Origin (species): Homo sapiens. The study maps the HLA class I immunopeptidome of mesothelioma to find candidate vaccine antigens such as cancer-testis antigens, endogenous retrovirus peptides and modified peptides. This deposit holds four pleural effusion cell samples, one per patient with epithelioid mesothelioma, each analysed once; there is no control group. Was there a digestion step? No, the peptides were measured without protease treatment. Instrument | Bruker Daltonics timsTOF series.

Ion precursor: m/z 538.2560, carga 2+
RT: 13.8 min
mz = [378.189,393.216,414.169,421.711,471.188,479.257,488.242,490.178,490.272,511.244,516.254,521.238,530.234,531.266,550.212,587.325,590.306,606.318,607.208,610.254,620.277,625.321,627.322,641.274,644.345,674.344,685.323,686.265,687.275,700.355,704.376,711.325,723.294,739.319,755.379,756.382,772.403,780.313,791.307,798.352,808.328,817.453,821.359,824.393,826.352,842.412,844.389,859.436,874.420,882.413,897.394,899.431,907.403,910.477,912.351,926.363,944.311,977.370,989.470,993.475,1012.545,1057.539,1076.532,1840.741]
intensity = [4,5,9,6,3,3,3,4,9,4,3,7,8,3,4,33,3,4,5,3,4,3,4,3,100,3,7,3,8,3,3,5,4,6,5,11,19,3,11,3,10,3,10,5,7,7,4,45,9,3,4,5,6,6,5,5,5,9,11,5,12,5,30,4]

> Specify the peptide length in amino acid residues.
The peptide has 10 residues.

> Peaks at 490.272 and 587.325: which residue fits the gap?
Spacing 97.053 -> proline (P), residue mass 97.053.

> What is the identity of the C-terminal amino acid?
Residue: phenylalanine (F).

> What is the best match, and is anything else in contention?
SESQGPPRAF
Probability: 99%
Lower-ranked matches: none

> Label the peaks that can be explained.
y4 (490.272), y5 (587.325), y6 (644.345), y7 (772.403), y8 (859.436), y6-NH3 (627.322), y7-NH3 (755.379), y7-NH3^2 (378.189), y8-NH3 (842.412), y8-NH3^2 (421.711)

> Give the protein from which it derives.
26S proteasome non-ATPase regulatory subunit 9 (PSMD9, O00233), residues 127 to 136.

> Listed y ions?
y4, y5, y6, y7 and y8.